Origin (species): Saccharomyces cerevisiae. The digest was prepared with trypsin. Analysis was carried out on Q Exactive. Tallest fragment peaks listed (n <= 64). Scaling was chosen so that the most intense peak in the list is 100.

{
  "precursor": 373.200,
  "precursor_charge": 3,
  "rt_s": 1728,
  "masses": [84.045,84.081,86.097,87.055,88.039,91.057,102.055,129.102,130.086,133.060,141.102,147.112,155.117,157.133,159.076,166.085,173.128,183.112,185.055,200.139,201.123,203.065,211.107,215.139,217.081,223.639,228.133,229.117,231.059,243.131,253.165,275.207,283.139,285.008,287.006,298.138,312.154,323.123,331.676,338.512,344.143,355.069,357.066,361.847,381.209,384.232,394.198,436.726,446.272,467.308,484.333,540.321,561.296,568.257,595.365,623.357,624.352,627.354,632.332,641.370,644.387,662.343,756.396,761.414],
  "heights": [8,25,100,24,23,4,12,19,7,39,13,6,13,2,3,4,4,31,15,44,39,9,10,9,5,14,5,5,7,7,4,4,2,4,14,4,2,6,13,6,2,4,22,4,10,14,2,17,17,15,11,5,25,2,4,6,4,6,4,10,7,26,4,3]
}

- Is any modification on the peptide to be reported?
  No, none to report.

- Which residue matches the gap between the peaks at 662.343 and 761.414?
  The separation is 99.071, consistent with valine (V) at residue mass 99.068.

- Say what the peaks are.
  147.112,y(1)
275.207,y(2)
446.272,y(4)
223.639,y(4)++
561.296,y(5)
662.343,y(6)
331.676,y(6)++
761.414,y(7)
381.209,y(7)++
228.133,b(2)
129.102,y(1)-H2O
130.086,y(1)-NH3
436.726,y(8)-H2O++
211.107,b(2)-NH3
87.055,a(1)
200.139,a(2)
173.128,internal-VT-CO
183.112,internal-VT-H2O
201.123,internal-VT
215.139,internal-IE-CO
217.081,internal-TD
229.117,internal-EV
243.131,internal-IE
84.045,E-H2O immonium
84.081,K-NH3 immonium
86.097,L/I immonium
88.039,D immonium
102.055,E immonium

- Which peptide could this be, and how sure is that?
  NIEVTDGNKK (prob. 0.99)

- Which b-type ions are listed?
  b2.